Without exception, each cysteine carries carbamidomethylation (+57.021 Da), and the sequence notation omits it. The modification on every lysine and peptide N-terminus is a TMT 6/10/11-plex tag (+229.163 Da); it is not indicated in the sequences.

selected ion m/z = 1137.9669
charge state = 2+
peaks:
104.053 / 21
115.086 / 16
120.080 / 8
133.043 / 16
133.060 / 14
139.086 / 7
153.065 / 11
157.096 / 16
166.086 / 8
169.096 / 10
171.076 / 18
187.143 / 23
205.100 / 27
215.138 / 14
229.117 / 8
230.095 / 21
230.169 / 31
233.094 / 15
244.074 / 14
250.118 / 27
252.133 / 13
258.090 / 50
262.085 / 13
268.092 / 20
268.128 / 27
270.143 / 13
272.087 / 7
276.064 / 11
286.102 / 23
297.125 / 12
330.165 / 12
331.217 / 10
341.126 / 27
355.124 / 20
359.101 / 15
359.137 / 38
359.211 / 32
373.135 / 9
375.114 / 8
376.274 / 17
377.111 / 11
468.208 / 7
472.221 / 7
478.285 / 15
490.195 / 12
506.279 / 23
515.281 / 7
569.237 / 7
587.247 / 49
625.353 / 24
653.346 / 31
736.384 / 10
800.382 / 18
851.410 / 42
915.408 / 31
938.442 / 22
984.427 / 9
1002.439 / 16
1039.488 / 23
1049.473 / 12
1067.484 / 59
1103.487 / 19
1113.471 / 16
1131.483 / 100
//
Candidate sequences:
- EFFM(ox)DSEPCTLDCTMF - 0.99
Modified residues: oxidation on M4
Elemental formula: C95[13C]4H144N19[15N]O33S4
Theoretical neutral mass: 2273.9192 Da
Error: +0.0 ppm
Intensity explained: 58%
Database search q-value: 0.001
From protein: Failed axon connections homolog (NEMVEDRAFT_v1g98829, A7RZI7)
Location: 174-189
Organism: Nematostella vectensis
Observed mass: 2273.919 Da
Specificity: one end was not made by the enzyme
Matched peaks:
104.05	imm. M
120.08	imm. F
133.04	imm. C(cam)
166.09	y1
230.17	tag ion
297.13	y2
330.17	internal TLD
331.22	a1
341.13	internal PCT-H2O
359.10	internal DCT-H2O
359.14	internal PCT
359.21	b1
377.11	internal DCT
472.22	internal PCTL
478.29	a2
490.20	internal CTLD
506.28	b2
587.25	internal PCTLD
625.35	a3
653.35	b3
736.38	b4-CH4SO
800.38	b4
851.41	b5-CH4SO
915.41	b5
938.44	b6-CH4SO
984.43	b6-H2O
1002.44	b6
1067.48	b7-CH4SO
1103.49	a7
1113.47	b7-H2O
1131.48	b7

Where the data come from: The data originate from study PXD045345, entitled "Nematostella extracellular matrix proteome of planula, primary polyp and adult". The biological source of the sample is Nematostella vectensis. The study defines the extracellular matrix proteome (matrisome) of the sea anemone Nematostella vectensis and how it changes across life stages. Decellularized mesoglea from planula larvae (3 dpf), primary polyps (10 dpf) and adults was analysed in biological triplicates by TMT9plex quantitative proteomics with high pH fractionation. Sample details: material: decellularized mesoglea (extracellular matrix). Digestion protease: trypsin. Analysis was carried out on Q Exactive.